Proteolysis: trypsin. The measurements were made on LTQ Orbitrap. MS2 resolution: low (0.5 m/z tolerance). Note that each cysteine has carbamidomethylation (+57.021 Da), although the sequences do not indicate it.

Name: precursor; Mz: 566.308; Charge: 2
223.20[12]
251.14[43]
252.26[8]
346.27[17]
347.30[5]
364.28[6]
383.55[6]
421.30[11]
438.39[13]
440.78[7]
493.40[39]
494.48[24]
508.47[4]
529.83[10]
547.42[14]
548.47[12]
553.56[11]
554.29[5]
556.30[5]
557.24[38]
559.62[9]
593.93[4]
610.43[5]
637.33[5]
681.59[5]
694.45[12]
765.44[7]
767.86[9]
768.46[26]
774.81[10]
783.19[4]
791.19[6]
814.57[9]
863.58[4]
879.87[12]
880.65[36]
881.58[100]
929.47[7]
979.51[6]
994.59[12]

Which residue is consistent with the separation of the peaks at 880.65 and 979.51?
Difference 98.86, in line with valine (V) (residue mass 99.07).

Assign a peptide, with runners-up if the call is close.
HLLSAGDGEVK(+6)
Reliability: confident

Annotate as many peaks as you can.
- 881.58: y9
- 251.14: b2
- 557.24: precursor-H2O++
- 880.65: b9
- 768.46: y8
- 346.27: b3-H2O
- 438.39: y4
- 694.45: b7
- 994.59: y10
- 223.20: a2
- 421.30: y4-NH3
- 553.56: y5
- 252.26: y2
- 979.51: b10
- 610.43: y6
- 863.58: y9-H2O

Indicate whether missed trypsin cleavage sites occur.
Zero.

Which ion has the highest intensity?
m/z 881.58 is y9: the last 9 residues (LSAGDGEVK), charge 1+.

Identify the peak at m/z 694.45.
It is b7 at m/z 694.45: the first 7 residues (HLLSAGD), charge 1+.

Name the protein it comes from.
THO complex subunit 6 homolog (Thoc6, Q5U4D9), residues 88 to 98.